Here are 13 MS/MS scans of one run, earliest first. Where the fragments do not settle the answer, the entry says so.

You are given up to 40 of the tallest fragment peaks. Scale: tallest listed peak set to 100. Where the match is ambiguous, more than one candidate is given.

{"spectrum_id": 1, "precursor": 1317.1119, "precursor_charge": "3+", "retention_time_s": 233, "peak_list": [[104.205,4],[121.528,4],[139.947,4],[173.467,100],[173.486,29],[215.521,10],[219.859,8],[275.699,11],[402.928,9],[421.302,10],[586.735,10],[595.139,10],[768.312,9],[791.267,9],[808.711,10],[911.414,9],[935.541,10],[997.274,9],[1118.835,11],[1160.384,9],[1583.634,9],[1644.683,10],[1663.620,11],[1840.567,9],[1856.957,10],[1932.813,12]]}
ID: unidentified

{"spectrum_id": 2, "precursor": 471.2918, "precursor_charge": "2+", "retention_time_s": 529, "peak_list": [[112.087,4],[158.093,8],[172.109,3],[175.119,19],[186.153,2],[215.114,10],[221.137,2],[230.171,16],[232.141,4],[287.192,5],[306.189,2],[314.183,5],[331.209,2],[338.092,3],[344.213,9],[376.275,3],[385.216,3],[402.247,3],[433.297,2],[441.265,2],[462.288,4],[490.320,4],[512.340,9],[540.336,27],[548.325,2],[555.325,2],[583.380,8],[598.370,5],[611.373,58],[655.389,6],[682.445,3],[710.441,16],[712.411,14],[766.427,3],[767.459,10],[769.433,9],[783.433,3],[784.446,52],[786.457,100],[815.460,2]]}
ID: [TMT6plex]-GGPVAVGR (high)
Chemical formula: C38[13C]4H73N12[15N]O11; Bonds covered: 7 of 7
Labelled peaks:
175.119  y1
232.141  y2
331.209  y3
402.247  y4
598.370  y6
655.389  y7
287.192  b1
344.213  b2
441.265  b3
540.336  b4
611.373  b5
710.441  b6
767.459  b7
158.093  y1-NH3
215.114  y2-NH3
314.183  y3-NH3
385.216  y4-NH3
512.340  a4
583.380  a5
682.445  a6
462.288  p-H2O++
112.087  Imm-R-NH3
230.171  whole tag

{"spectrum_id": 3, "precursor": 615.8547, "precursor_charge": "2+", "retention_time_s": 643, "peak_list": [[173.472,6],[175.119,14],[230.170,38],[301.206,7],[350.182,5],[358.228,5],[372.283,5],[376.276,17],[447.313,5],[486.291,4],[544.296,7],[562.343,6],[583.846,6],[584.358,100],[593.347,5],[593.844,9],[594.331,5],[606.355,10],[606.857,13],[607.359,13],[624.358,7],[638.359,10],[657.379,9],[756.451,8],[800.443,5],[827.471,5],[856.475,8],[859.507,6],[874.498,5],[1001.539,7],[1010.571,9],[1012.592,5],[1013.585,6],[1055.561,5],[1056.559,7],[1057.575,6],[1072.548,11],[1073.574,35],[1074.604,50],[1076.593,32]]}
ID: [TMT6plex]-NAELVATQR (fairly high)
Chemical formula: C49[13C]4H92N15[15N]O17; Bonds covered: 5 of 8
Labelled peaks:
175.119  y1
544.296  b3
657.379  b4
756.451  b5
827.471  b6
606.857  p-H2O++
230.170  whole tag
607.359  p-H2O++ M+1

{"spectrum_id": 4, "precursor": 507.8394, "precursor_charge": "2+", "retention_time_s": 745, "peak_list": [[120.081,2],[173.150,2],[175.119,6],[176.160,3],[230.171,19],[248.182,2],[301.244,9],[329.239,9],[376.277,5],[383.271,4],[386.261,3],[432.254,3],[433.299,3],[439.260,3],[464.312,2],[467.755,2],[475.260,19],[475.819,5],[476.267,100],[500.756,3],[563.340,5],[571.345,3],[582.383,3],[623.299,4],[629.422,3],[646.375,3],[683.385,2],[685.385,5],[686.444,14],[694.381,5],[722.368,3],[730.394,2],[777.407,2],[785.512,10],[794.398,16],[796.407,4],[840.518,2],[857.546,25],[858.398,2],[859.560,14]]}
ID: not identified

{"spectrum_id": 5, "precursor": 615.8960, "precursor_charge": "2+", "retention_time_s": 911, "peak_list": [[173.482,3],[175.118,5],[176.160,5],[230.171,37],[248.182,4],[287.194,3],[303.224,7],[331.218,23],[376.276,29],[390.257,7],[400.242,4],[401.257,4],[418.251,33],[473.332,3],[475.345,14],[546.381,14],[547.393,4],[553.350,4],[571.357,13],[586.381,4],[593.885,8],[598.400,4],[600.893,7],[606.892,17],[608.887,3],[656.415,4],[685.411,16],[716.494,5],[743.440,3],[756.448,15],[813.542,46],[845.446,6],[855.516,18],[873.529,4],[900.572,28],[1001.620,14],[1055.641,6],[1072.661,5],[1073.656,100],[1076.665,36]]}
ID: [TMT6plex]-TSPVAAVK[TMT6plex] (fairly high)
Chemical formula: C50[13C]8H101N11[15N]2O15; Bonds covered: 6 of 7
Labelled peaks:
376.276  y1
475.345  y2
546.381  y3
716.494  y5
813.542  y6
900.572  y7
331.218  b1
418.251  b2
685.411  b5
756.448  b6
855.516  b7
400.242  b2-H2O
303.224  a1
390.257  a2
606.892  p-H2O++
230.171  whole tag

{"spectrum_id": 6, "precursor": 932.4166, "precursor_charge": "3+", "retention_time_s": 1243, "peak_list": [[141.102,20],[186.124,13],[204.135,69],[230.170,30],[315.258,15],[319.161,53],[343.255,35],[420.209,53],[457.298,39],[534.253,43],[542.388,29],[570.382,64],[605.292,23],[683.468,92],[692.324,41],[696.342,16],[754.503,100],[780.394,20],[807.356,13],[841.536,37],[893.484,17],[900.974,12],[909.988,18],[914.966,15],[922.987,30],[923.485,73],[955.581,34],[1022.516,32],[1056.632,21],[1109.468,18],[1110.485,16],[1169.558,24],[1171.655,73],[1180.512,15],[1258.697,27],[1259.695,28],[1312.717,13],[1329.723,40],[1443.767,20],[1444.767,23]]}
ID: [TMT6plex]-IC[Carbamidomethyl]YNIEM[Oxidation]PGC[Carbamidomethyl]SDATNQC[Carbamidomethyl]C[Carbamidomethyl]K[TMT6plex] (fairly high)
Chemical formula: C107[13C]8H185N29[15N]2O39S5; Bonds covered: 6 of 18
Labelled peaks:
696.342  y3
343.255  b1
780.394  b4
893.484  b5
1022.516  b6
1169.558  b7
315.258  a1
230.170  whole tag

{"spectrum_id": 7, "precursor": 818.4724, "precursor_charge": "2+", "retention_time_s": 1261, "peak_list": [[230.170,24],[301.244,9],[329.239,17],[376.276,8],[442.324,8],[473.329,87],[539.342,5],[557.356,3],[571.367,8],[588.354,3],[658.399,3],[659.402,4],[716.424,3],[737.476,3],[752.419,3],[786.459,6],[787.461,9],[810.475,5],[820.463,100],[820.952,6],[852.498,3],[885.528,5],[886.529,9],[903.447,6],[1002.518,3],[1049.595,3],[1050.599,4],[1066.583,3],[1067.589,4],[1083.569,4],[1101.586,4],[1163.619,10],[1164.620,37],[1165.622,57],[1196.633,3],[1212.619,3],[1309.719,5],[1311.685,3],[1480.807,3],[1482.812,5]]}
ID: [TMT6plex]-VIESGAVYDPK[TMT6plex] (high)
Chemical formula: C69[13C]8H124N14[15N]2O22; Bonds covered: 9 of 10
Labelled peaks:
376.276  y1
473.329  y2
588.354  y3
329.239  b1
442.324  b2
571.367  b3
658.399  b4
786.459  b6
885.528  b7
1163.619  b9
301.244  a1
230.170  whole tag

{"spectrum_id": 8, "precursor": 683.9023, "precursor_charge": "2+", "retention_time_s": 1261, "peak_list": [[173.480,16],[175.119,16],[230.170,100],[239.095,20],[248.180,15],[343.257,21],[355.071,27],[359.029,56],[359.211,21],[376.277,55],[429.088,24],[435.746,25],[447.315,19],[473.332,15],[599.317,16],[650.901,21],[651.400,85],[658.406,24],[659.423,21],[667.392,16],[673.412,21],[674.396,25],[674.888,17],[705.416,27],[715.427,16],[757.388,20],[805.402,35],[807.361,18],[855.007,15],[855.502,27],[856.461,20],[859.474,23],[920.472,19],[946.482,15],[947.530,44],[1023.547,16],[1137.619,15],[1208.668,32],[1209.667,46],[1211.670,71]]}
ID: [TMT6plex]-EIETFAAK[TMT6plex] (fairly high)
Chemical formula: C57[13C]8H105N11[15N]2O18; Bonds covered: 3 of 7
Labelled peaks:
376.277  y1
447.315  y2
359.211  b1
674.888  p-H2O++
230.170  whole tag

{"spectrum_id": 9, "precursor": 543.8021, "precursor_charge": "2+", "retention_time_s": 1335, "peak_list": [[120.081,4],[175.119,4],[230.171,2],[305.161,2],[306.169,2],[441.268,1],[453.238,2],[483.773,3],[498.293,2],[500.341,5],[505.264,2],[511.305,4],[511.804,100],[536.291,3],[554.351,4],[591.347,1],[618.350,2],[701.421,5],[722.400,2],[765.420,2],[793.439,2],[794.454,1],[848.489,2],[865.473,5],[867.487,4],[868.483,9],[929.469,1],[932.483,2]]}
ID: [TMT6plex]-AGM[Oxidation]IFFR (fairly high)
Chemical formula: C48[13C]4H80N11[15N]O11S; Bonds covered: 4 of 6
Labelled peaks:
175.119  y1
505.264  b3
618.350  b4
765.420  b5
305.161  y2-NH3
722.400  y6-CH4SO
441.268  b3-CH4SO
554.351  b4-CH4SO
701.421  b5-CH4SO
848.489  b6-CH4SO
511.804  p-CH4SO++
120.081  Imm-F
230.171  whole tag

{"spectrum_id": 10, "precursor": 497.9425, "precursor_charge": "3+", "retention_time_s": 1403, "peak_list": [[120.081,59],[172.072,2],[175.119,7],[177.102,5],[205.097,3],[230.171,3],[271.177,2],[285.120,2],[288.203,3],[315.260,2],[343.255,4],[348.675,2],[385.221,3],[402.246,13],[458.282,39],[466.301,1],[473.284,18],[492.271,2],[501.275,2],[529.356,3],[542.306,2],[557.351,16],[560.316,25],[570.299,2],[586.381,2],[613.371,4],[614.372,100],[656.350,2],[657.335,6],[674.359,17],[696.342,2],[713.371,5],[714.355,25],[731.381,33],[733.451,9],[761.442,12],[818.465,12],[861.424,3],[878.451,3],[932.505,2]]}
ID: [TMT6plex]-IDVGFGNSANLR (high)
Chemical formula: C62[13C]4H107N18[15N]O20; Bonds covered: 11 of 11
Labelled peaks:
175.119  y1
288.203  y2
402.246  y3
473.284  y4
560.316  y5
674.359  y6
731.381  y7
878.451  y8
343.255  b1
458.282  b2
557.351  b3
614.372  b4
761.442  b5
818.465  b6
932.505  b7
271.177  y2-NH3
385.221  y3-NH3
542.306  y5-H2O
656.350  y6-H2O
657.335  y6-NH3
713.371  y7-H2O
714.355  y7-NH3
861.424  y8-NH3
315.260  a1
529.356  a3
586.381  a4
733.451  a5
492.271  p-NH3+++
172.072  int GN
177.102  int GF-CO
205.097  int GF
120.081  Imm-F
230.171  whole tag

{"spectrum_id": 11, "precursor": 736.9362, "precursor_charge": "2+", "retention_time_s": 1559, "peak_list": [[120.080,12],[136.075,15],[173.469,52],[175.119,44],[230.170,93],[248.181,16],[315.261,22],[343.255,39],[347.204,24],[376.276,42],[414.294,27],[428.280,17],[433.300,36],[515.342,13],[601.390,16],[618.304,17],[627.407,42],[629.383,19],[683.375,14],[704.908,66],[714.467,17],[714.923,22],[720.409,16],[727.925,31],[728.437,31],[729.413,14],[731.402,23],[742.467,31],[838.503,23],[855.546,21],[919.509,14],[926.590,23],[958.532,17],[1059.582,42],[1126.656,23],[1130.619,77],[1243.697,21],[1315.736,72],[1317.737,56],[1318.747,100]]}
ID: [TMT6plex]-LATNILAAEATR (high)
Chemical formula: C61[13C]4H114N17[15N]O20; Bonds covered: 9 of 11
Labelled peaks:
175.119  y1
347.204  y3
731.402  y7
958.532  y9
1059.582  y10
1130.619  y11
343.255  b1
414.294  b2
515.342  b3
629.383  b4
742.467  b5
855.546  b6
926.590  b7
315.261  a1
601.390  a4
714.467  a5
727.925  p-H2O++
230.170  whole tag

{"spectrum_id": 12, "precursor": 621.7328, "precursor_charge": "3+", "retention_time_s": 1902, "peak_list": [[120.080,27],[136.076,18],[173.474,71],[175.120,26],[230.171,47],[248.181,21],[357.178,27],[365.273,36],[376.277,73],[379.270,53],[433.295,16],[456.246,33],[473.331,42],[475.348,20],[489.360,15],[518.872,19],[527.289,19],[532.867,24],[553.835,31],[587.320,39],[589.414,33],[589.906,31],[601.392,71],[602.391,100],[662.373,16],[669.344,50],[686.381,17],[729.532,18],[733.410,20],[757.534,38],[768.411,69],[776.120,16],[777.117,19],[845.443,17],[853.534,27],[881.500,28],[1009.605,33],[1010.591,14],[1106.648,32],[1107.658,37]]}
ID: [TMT6plex]-K[TMT6plex]GLPPLLVPLSDR (fairly high)
Chemical formula: C81[13C]8H153N19[15N]2O21; Bonds covered: 6 of 12
Labelled peaks:
175.120  y1
587.320  y5
686.381  y6
1009.605  y9
1106.648  y10
553.835  y10++
757.534  b3
379.270  b3++
532.867  b6++
589.414  b7++
729.532  a3
230.171  whole tag
1107.658  y10 M+1

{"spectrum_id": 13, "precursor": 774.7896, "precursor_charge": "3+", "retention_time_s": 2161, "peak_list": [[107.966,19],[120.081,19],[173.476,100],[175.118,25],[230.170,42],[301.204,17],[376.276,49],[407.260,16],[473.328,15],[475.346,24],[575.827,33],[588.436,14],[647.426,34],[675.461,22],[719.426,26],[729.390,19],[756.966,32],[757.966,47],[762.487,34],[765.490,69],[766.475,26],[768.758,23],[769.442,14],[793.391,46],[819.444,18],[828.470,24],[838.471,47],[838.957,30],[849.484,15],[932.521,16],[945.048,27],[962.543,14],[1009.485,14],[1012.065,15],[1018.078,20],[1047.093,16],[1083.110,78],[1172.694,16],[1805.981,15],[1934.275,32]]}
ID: [TMT6plex]-ATFEDK[TMT6plex]PLLSDIVFLR (fairly high)
Chemical formula: C103[13C]8H178N22[15N]2O29; Bonds covered: 7 of 15
Labelled peaks:
175.118  y1
647.426  y5
849.484  y7
1172.694  y10
765.490  y11++
301.204  b1
793.391  b5
575.827  b6++
838.471  b11++
1018.078  b14++
756.966  y11-NH3++
120.081  Imm-F
230.170  whole tag

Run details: Sample from Chlamydomonas reinhardtii. Recorded for this sample: material: extracellular vesicles from culture medium. Cleaved with trypsin. The spectra come from Orbitrap Fusion, and fragmentation was by HCD.